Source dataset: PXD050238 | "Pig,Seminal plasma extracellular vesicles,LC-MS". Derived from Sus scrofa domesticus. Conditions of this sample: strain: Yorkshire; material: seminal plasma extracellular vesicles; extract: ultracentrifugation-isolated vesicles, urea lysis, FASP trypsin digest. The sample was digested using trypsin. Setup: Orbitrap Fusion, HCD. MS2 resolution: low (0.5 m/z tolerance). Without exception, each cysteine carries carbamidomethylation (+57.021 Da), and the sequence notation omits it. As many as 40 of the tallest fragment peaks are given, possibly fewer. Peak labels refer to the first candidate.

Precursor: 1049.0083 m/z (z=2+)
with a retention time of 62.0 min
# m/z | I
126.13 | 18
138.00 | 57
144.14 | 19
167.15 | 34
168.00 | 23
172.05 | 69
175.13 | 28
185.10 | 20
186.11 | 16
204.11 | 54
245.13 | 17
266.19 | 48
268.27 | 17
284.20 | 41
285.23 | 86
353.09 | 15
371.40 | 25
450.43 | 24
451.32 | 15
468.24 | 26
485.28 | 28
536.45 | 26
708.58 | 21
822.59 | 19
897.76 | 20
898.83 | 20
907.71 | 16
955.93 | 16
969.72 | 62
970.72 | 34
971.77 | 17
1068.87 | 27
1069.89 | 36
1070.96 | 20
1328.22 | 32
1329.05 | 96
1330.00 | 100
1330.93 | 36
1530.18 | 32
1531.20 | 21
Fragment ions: 144.14 = a2; 172.05 = b2; 175.13 = y1; 268.27 = b3-NH3; 285.23 = b3; 371.40 = y3-H2O; 536.45 = y4; 708.58 = y6; 822.59 = y7; 969.72 = y8; 970.72 = y8 13C; 1068.87 = y9; 1329.05 = y11; 1330.00 = y11 13C; 1530.18 = y13; 1531.20 = y13 13C
Interpretation: NGLPSVSNPYVFNGDFVDR
Match probability: 0.99
PTMs: none | Theoretical neutral mass: 2095.9963 Da | Precursor mass error: +2.7 ppm | Bond coverage: 10 of 18 | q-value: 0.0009 | Taxon: Sus scrofa